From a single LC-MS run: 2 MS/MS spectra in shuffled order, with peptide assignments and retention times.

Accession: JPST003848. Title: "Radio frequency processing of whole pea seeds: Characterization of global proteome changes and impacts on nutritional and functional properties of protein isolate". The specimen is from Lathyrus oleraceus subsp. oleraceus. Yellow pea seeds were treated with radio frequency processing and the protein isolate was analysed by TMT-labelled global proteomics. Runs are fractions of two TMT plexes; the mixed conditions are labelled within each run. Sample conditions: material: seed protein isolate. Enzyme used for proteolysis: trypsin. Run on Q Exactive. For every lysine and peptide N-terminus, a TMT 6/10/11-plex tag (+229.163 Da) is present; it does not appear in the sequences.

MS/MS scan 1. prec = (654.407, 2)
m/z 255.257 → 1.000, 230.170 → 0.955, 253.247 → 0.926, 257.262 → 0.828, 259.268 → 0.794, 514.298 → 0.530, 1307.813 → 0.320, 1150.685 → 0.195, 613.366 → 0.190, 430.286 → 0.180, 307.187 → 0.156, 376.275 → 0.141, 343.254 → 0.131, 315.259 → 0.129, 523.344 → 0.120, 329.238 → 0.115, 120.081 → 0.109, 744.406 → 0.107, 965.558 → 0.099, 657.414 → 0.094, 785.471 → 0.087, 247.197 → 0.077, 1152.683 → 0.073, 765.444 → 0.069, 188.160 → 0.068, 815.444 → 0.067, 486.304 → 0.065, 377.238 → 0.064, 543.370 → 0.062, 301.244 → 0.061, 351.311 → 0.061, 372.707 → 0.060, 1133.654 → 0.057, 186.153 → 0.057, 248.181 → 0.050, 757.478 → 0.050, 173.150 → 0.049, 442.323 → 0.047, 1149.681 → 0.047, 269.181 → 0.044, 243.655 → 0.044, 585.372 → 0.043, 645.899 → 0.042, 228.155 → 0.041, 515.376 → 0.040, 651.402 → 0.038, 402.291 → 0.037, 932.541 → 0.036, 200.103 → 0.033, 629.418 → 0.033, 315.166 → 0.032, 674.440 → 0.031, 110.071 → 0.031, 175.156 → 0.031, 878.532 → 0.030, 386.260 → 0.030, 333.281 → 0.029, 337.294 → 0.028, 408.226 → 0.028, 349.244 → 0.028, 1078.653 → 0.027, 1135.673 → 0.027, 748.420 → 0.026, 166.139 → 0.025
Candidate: LSLNQFK
ID confidence: confident
Peak annotations: y1 at 376.275; y2 at 523.344; y3 at 651.402; y4 at 765.444; y5 at 878.532; y6 at 965.558; b1 at 343.254; b2 at 430.286; b3 at 543.370; b4 at 657.414; b5 at 785.471; b6 at 932.541; y4-NH3 at 748.420; a1 at 315.259; a2 at 402.291; a3 at 515.376; a4 at 629.418; a5 at 757.478; p-NH3++ at 645.899; p at 1307.813; immonium F at 120.081; intact tag at 230.170
RT: 55.7 min

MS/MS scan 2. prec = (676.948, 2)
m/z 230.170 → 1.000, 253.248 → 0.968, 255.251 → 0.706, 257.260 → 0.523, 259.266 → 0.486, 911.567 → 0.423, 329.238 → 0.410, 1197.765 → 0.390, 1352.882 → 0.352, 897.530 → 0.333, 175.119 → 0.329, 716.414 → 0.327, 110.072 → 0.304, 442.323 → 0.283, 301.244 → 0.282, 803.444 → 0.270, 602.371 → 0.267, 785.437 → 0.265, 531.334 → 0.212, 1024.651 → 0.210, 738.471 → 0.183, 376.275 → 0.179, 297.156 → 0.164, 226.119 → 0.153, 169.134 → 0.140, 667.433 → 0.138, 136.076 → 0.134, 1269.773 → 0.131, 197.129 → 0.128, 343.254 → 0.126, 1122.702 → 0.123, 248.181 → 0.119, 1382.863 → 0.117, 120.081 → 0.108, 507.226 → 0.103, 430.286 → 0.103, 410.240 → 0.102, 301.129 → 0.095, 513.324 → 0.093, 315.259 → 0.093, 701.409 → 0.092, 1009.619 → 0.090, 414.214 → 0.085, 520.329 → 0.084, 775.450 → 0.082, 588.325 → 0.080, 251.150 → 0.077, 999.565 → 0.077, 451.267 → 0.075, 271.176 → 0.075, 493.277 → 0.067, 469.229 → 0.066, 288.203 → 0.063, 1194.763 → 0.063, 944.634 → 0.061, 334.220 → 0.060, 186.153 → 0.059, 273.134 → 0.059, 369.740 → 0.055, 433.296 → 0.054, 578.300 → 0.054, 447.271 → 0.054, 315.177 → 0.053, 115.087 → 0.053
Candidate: VLPQALTLIR
ID confidence: confident
Peak annotations: y1 at 175.119; y2 at 288.203; y8 at 911.567; y9 at 1024.651; b1 at 329.238; b2 at 442.323; b4 at 667.433; b5 at 738.471; y2-NH3 at 271.176; a1 at 301.244; p at 1352.882; intact tag at 230.170
RT: 70.9 min